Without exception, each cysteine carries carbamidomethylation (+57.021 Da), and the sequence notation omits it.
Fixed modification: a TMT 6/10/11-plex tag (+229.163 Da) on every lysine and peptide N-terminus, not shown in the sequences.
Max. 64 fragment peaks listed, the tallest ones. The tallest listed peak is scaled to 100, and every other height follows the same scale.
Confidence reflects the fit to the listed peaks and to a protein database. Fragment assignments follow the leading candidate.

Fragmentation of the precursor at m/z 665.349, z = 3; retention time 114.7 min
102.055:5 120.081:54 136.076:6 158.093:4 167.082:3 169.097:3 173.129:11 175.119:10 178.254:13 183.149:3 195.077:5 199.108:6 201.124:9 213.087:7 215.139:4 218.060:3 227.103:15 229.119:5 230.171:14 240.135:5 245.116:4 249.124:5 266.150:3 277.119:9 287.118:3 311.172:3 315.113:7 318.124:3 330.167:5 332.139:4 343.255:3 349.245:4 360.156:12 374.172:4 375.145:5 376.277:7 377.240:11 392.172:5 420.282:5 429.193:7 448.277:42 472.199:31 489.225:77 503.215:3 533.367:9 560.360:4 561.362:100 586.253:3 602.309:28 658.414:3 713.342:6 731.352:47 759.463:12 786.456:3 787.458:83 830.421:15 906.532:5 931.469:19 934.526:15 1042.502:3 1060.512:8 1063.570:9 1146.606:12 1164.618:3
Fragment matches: 102.06 [Imm-E], 120.08 [Imm-F], 158.09 [y1-17], 173.13 [int(TV-28)], 175.12 [y1], 199.11 [int(PE-28)], 201.12 [int(TV)], 218.06 [int(GC)], 227.10 [int(PE)], 229.12 [int(VE)], 230.17 [tag ion], 245.12 [y4^2+], 249.12 [int(EF-28)], 277.12 [int(EF)], 315.11 [int(PGC)], 318.12 [y2-17], 330.17 [int(ETV)], 349.25 [a1], 374.17 [int(PEF)], 375.15 [y3-17], 377.24 [b1], 392.17 [y3], 420.28 [a2], 448.28 [b2], 472.20 [y4-17], 489.23 [y4], 503.22 [int(PEFE)], 533.37 [a3], 561.36 [b3], 602.31 [y5], 658.41 [b4], 713.34 [y6-18], 731.35 [y6], 759.46 [a5], 787.46 [b5], 830.42 [y7], 906.53 [a6], 931.47 [y8], 934.53 [b6], 1042.50 [y9-18], 1060.51 [y9], 1063.57 [b7], 1146.61 [b8-18], 1164.62 [b8]
Ranking: {"FALPEFETVEIPGCR": "99%"}
Modifications: only the fixed ones; Intensity explained: 88%; From protein: Hydrogenase expression/formation protein HypD (Dhaf_3634, B8FQW4); Residues: 303-317; Species: Desulfitobacterium hafniense; Precursor neutral mass: 1993.025 Da; Order not fixed by the main ion series: G13-C14

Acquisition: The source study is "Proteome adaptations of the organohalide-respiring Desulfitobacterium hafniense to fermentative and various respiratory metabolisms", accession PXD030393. Sampled organism(s): Desulfitobacterium hafniense DCB-2. Experimental condition: strain: DCB-2; material: cells; extract: OFF-Gel peptide fraction; fraction: 01. The protein sample was treated with trypsin for digestion. Spectra were recorded on Orbitrap Fusion Lumos using HCD fragmentation.